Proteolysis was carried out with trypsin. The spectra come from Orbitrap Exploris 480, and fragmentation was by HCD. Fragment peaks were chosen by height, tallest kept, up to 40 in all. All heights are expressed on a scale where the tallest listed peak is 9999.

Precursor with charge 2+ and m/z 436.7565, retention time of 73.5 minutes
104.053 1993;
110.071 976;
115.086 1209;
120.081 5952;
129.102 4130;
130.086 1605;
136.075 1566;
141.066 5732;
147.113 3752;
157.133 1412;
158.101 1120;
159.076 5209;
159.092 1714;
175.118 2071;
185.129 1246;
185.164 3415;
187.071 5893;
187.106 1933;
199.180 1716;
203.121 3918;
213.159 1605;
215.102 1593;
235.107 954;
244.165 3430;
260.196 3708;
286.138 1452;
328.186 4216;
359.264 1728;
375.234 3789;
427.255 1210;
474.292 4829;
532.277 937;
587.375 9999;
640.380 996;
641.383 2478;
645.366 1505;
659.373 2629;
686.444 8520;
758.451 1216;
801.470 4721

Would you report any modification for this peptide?
No, there is none to report.

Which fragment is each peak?
- y1, 147.113
- y2, 260.196
- y3, 359.264
- y4, 474.292
- y5, 587.375
- y6, 686.444
- y7, 801.470
- b2, 187.071
- b3, 286.138
- y1-H2O, 129.102
- y1-NH3, 130.086
- a2, 159.076
- internal VL-CO, 185.164
- internal DV-CO, 187.106
- internal VL, 213.159
- internal DV, 215.102
- internal DVL, 328.186
- internal VLDV, 427.255

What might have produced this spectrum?
ADVLDVLK
Confidence: 90%
Not ruled out: ADVIDVIK (10%)

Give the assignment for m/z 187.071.
At m/z 187.071 the ion is b2, which denotes the first 2 residues (AD), charge 1+.